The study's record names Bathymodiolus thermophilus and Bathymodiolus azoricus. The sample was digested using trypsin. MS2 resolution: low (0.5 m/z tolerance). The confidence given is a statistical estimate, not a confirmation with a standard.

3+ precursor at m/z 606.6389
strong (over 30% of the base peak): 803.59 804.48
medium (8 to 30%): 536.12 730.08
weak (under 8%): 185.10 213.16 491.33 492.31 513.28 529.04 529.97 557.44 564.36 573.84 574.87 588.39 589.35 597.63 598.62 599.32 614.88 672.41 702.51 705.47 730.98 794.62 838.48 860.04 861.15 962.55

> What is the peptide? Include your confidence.
VIFDDTAHDVVDTSKR [99%]

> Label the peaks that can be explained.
{"185.10": "a2", "213.16": "b2", "536.12": "y14(3+)", "573.84": "y15(3+)", "672.41": "y12(2+)", "730.08": "y13(2+)", "794.62": "y14-H2O(2+)", "803.59": "y14(2+)", "860.04": "y15(2+)"}